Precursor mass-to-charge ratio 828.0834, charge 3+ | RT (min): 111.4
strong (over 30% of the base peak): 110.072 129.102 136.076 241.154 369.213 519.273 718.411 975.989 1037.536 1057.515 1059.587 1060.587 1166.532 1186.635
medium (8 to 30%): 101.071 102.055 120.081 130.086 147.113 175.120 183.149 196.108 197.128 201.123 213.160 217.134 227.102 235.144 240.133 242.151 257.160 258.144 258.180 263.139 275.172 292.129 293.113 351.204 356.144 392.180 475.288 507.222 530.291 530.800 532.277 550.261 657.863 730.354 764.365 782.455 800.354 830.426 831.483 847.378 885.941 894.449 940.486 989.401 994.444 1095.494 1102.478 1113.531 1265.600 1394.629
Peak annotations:
147.113 → y1 +K
275.172 → y2 +Q
475.288 → y4 +TV
718.411 → y7 +GSV
831.483 → y8 +L
1186.635 → y11 +PEE
657.863 → y12++ +K
830.426 → y15++ +ESE
894.449 → y16++ +Q
975.989 → y17++ +Y
1057.515 → y18++ +Y
241.154 → b2 +[+27.9949]-VL
369.213 → b3 +Q
532.277 → b4 +Y
129.102 → y1-H2O
130.086 → y1-NH3
257.160 → y2-H2O
258.144 → y2-NH3
885.941 → y16-NH3++
351.204 → b3-H2O
213.160 → a2
356.144 → int(PEE)
101.071 → imm Q
102.055 → imm E
136.076 → imm Y
Candidates:
1. [+27.9949]-VLQYYQESEKPEELGSVTVQK | 80%

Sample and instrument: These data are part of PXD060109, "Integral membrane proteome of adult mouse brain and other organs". The origin of the sample is Mus musculus. The sample: genotype: wild type; material: heart; extract: integral membrane fraction (carbonate-extracted); time: adult. Proteins were digested with trypsin.